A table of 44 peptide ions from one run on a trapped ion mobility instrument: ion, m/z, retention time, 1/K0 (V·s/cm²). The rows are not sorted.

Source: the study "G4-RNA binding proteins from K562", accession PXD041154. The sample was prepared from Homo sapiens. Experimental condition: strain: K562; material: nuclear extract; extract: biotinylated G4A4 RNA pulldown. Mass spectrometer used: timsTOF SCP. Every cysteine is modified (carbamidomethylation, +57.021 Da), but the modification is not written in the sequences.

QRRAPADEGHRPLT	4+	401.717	6.9	0.726
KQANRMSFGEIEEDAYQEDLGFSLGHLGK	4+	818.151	34.9	0.991
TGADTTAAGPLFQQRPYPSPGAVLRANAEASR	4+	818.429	28.2	1.009
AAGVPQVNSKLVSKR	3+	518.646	14.5	0.787
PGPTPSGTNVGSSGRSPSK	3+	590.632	9.3	0.829
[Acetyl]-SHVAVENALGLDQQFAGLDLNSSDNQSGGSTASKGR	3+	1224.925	34.6	1.081
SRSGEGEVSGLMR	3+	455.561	16.1	0.732
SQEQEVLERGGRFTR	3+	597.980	17.0	0.819
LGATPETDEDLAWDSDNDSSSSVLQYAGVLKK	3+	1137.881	35.3	1.138
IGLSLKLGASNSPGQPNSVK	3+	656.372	23.5	0.835
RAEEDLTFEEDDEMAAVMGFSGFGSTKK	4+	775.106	38.6	0.977
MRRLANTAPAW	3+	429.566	19.3	0.693
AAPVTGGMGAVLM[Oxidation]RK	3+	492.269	19.8	0.826
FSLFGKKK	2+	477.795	17.0	0.827
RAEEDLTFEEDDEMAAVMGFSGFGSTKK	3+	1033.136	38.6	1.174
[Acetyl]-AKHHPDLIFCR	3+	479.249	18.1	0.766
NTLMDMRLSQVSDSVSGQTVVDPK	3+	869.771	30.1	1.096
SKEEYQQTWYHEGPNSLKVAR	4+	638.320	19.2	0.894
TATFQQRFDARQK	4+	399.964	14.3	0.704
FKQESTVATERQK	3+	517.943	7.7	0.797
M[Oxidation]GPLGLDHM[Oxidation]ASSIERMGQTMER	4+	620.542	25.3	0.884
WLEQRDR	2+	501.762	12.5	0.821
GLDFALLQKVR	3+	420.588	31.5	0.750
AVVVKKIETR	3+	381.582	8.9	0.712
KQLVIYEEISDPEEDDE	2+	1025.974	30.0	1.154
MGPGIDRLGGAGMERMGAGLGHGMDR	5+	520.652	24.6	0.835
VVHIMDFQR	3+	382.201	22.1	0.716
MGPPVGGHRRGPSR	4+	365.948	7.1	0.699
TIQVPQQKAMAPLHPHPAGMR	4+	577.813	17.0	0.866
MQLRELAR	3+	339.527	16.6	0.678
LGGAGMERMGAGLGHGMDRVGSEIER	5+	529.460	23.5	0.842
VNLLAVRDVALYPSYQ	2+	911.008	36.4	1.107
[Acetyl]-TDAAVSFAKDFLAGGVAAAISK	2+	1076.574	42.8	1.241
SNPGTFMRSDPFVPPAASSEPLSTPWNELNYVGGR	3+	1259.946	41.2	1.109
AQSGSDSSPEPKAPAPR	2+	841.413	9.4	1.003
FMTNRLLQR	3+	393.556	19.7	0.704
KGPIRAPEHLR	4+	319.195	8.8	0.671
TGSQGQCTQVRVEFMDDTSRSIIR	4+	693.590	25.4	0.901
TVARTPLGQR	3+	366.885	10.4	0.671
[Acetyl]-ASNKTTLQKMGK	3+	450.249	11.6	0.740
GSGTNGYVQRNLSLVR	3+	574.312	20.8	0.804
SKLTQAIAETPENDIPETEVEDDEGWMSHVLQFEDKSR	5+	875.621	39.2	1.005
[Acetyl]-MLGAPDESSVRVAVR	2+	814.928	27.4	1.069
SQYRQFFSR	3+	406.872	18.9	0.732